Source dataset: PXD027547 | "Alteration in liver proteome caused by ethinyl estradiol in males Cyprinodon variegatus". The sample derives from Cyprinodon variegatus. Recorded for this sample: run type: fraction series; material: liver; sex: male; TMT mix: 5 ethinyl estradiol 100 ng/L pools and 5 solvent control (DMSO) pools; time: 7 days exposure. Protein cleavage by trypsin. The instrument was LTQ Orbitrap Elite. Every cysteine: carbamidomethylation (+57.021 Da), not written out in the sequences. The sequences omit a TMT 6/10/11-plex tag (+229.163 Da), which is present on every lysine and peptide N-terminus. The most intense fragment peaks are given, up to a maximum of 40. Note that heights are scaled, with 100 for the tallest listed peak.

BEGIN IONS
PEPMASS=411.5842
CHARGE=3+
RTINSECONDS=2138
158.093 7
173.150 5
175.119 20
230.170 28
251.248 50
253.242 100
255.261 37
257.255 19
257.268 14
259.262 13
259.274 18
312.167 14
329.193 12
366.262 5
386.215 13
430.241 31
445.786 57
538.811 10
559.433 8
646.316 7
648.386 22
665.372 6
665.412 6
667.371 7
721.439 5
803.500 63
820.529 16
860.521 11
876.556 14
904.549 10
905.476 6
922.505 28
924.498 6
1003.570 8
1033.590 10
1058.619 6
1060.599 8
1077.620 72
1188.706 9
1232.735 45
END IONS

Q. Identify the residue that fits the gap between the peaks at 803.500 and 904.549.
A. Between the peaks lies a gap of 101.049, matching threonine (T), for which the residue mass is 101.048.

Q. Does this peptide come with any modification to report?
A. No, none to report.

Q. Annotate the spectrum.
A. 175.12 = y1, 329.19 = y3, 430.24 = y4, 646.32 = y6, 803.50 = b3, 904.55 = b4, 1058.62 = b6, 158.09 = y1-NH3, 312.17 = y3-NH3, 559.43 = a1, 876.56 = a4, 1232.74 = precursor, 230.17 = tag ion

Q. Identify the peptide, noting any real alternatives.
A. KTDTPGR (98%)